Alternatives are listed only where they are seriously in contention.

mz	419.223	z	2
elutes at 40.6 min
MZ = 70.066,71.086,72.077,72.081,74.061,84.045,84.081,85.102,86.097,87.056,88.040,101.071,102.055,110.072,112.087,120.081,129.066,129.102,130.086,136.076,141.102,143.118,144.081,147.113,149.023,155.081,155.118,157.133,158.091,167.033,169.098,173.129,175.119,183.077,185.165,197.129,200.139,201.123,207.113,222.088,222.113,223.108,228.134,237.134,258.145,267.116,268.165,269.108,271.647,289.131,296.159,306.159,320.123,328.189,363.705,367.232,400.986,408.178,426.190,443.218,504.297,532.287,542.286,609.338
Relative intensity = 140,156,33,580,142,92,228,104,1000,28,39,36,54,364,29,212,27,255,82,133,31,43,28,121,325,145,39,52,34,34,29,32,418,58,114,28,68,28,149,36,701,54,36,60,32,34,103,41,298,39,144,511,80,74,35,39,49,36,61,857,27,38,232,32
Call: [Gln->pyro-Glu]-QALVHMR, near certain, 99%
Monoisotopic mass: 836.4327 Da
Share of listed intensity explained: 57%
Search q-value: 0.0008
Protein match: HECT domain E3 ubiquitin protein ligase 4 (Hectd4, E9Q2E4)
Neutral mass: 836.431 Da
Stretches of unproven order: none
What each peak is:
Imm-V 72.081
a1 84.045
Imm-L/I 86.097
Imm-Q 101.071
Imm-H 110.072
Imm-R-NH3 112.087
a2 155.081
y1-NH3 158.091
y1 175.119
b2 183.077
VH internal 237.134
a3 268.165
HM internal 269.108
y4++ 271.647
y2-NH3 289.131
b3 296.159
y2 306.159
y5++ 328.189
y6++ 363.705
y3-NH3 426.190
y3 443.218
b5 532.287
y4 542.286

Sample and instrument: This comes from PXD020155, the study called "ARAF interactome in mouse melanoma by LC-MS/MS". Sampled organism(s): Mus musculus. Sample conditions: strain: NRAS-mutated mouse melanoma cells; material: cultured melanoma cells; medium: HAM F-12 with 10% fetal bovine serum; extract: anti-ARAF immunoprecipitation, on-bead tryptic digest. Digestion of the proteins employed trypsin. Recorded with HCD fragmentation (instrument: Q Exactive HF-X).